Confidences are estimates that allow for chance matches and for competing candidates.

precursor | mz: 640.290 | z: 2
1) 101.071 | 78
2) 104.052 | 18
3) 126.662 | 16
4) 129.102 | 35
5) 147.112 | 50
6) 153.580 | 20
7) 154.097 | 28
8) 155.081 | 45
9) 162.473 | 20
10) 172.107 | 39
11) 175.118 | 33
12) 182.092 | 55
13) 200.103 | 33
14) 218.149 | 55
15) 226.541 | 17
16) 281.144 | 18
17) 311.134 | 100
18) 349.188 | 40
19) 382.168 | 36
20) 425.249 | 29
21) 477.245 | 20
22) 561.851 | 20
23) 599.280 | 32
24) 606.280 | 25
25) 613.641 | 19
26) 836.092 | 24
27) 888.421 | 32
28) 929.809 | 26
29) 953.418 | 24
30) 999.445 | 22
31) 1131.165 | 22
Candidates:
  QAQAM(+15.99)QEQMAK [high]
Mods: oxidation on M5
Chemical formula: C50H86N16O19S2
Monoisotopic mass: 1278.5697 Da
Backbone bonds with an ion: 5 of 10
Protein's organism: Nitrospira moscoviensis
Ions assigned:
311.134 → b3-NH3
101.071 → a1
182.092 → b2-H2O
218.149 → y2
147.112 → y1
349.188 → y3
172.107 → a2
382.168 → b4-NH3
129.102 → y1-H2O
200.103 → b2
888.421 → y8-CH4SO
477.245 → y4
104.052 → immonium M

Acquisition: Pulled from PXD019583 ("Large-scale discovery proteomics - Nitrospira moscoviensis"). Sample organism: Nitrospira moscoviensis. Sample conditions: run type: fraction series; strain: M-1; genome: NZ_CP011801.1; material: cells; medium: NOB mineral salts medium with nitrite; setting: membrane bioreactor, steady state; extract: soluble protein fraction, high pH reversed-phase fractionated; fraction: high pH fraction 2. Proteolysis was carried out with trypsin. Acquired on Q Exactive.